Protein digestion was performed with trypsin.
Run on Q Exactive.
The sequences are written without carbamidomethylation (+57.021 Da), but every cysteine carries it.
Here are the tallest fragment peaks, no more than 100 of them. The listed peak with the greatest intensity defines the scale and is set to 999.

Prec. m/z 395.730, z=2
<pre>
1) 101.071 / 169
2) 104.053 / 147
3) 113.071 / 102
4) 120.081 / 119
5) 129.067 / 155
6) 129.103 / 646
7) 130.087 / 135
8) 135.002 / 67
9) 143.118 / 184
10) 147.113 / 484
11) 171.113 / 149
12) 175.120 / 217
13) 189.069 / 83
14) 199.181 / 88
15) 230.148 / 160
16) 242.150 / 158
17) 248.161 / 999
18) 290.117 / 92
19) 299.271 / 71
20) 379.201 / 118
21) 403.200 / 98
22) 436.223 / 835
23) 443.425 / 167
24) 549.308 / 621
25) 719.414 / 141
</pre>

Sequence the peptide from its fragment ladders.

The precursor appears at m/z 395.730 with charge 2+; its neutral mass is 789.445 Da.

With water plus a proton (19.018) as the starting point, the y ladder from the C-terminus reads:
y1 147.113: +128.095 = K
y2 248.161: +101.048 = T
y3 379.201: +131.040 = M
y4 436.223: +57.022 = G
y5 549.308: +113.085 = L/I
y7 719.414: +170.106 = a gap, perhaps A + V, or G + L/I
From the last y ion to the whole peptide (MH+): 71.04 = A

b ladder, read from the N-terminal end, beginning with a proton (1.007):
b ion 129.067: +128.060 = a gap, perhaps Q, or A + G
b ion 242.150: +113.083 = L/I

Joining the ladders at b 129.067 and y 719.414: 57.02 = G

AGLIGMTK, calculated mass 789.442 Da, is the peptide that was matched. Telling L from I takes more than these masses.

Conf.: 99%
Identified fragments:
147.113	y1+
248.161	y2+
379.201	y3+
436.223	y4+
549.308	y5+
719.414	y7+
129.067	b2+
242.150	b3+
129.103	y1-H2O+
130.087	y1-NH3+
230.148	y2-H2O+
101.071	a2+
143.118	int GL-CO
171.113	int GL
189.069	int GM
290.117	int GMT
403.200	int IGMT
104.053	immonium M